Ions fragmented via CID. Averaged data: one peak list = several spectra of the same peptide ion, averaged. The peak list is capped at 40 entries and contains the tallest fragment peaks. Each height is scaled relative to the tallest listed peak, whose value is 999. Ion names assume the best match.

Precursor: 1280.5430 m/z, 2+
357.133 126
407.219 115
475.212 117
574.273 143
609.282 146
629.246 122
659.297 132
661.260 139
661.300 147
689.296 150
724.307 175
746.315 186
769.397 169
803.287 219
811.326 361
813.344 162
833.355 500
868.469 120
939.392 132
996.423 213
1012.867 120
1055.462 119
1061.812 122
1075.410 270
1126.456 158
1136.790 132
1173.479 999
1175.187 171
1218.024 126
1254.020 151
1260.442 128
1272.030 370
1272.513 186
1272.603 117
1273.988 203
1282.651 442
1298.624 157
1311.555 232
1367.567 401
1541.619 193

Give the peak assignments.
y3 = 407.219 | internal-PVYD = 475.212 | b5 = 574.273 | y5 = 609.282 | a6 = 661.300 | b6 = 689.296 | y6 = 724.307 | b7 = 746.315 | y7 = 811.326 | b8 = 833.355 | y8 = 939.392 | y9 = 996.423 | y18^2 = 1075.410 | y20^2 = 1173.479 | parent-NH3^2 = 1272.030 | parent-NH3^2 isotope = 1272.513 | y11 = 1311.555 | y13 = 1541.619

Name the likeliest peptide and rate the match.
DVPVYDGSWTEWEGQSDSDYPK
Match confidence: 99%

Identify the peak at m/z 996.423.
That's y9 at m/z 996.423, in other words the last 9 residues (GQSDSDYPK), charge 1+.

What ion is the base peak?
The ion y20^2 gives the peak at m/z 1173.479; it corresponds to the last 20 residues (PVYDGSWTEWEGQSDSDYPK), charge 2+.

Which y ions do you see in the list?
y3, y5, y6, y7, y8, y9, y11, y13, y18 and y20.